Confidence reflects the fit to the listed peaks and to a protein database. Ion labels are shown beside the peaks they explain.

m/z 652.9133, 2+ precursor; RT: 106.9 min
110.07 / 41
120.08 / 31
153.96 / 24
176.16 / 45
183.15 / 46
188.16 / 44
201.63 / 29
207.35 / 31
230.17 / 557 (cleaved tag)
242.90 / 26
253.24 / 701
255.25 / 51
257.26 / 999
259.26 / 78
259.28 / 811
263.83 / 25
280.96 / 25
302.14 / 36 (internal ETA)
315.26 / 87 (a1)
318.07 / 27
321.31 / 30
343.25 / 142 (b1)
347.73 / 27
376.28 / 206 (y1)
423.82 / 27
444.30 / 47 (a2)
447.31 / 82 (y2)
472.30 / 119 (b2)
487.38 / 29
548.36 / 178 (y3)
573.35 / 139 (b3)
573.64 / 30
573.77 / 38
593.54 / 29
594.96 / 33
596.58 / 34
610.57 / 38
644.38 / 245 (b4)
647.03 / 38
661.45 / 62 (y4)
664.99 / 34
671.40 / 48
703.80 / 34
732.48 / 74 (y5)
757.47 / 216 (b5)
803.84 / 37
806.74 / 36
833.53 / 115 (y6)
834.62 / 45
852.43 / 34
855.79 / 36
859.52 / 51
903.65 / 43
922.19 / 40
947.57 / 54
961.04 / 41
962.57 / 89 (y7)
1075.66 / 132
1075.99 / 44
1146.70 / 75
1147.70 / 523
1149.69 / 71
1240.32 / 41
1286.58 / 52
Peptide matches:
1. (+229.16)-LETAITAK(+229.16), probability 99%
Molecular formula: C53[13C]8H107N11[15N]2O17 | Calculated monoisotopic mass: 1303.8117 Da | Precursor mass error: +0.3 ppm | Bond coverage: 7 of 7 | Observed mass: 1303.812 Da

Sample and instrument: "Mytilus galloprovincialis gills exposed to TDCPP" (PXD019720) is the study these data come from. Sample species: Mytilus galloprovincialis. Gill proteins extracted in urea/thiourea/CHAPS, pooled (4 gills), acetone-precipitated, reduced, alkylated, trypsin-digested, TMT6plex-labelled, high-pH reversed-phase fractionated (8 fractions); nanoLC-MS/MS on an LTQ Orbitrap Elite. The sample: run type: fraction series; material: gills; mixed conditions: control, solvent control (acetone) and TDCPP 10 µg/L at 7 and 28 days; extract: high pH reversed-phase peptide fraction; fraction: fraction 5. Proteolytic enzyme: trypsin. Acquisition instrument: LTQ Orbitrap Elite.